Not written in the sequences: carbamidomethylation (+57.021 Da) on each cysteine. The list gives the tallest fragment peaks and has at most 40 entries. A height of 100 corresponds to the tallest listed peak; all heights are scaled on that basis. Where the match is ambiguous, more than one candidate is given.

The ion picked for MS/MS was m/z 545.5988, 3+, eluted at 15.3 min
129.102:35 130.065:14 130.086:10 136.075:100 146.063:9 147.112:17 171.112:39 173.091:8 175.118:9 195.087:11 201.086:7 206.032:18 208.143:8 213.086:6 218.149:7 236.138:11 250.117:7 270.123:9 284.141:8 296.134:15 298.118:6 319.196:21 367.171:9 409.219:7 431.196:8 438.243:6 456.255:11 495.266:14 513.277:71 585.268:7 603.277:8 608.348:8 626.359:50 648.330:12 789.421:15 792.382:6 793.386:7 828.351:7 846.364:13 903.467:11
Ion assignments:
147.112 → y1
218.149 → y2
319.196 → y3
456.255 → y4
513.277 → y5
626.359 → y6
789.421 → y7
903.467 → y8
431.196 → b3
603.277 → b5
846.364 → b7
129.102 → y1-H2O
130.086 → y1-NH3
438.243 → y4-H2O
495.266 → y5-H2O
608.348 → y6-H2O
284.141 → b2-H2O
585.268 → b5-H2O
828.351 → b7-H2O
146.063 → a1
171.112 → int LG
173.091 → int TA
195.087 → int GH
201.086 → int AE
296.134 → int GHT
367.171 → int GHTA
409.219 → int LGHT
136.075 → Y immonium
Assignment: [Acetyl]-MKETAENYLGHTAK (confidence 0.98)
Error: -1.5 ppm
Cleavages seen: 10 of 13
Protein: Stress-70 protein, mitochondrial (Hspa9, P38647)
Measured neutral mass: 1633.775 Da
Residues the ladder does not order: M1-E3, T4-A5

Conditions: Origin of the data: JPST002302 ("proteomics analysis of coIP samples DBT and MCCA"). The sample was obtained from Mus musculus. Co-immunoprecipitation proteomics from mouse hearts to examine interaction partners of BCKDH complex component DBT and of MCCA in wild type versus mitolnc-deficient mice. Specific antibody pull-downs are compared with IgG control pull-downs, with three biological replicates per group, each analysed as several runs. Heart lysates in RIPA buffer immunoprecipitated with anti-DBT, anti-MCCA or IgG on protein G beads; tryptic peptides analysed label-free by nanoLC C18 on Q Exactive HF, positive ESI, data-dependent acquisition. Sample details: genotype: wild type; treatment: anti-DBT antibody pull-down. For digestion, trypsin was used. The experiment used HCD for fragmentation.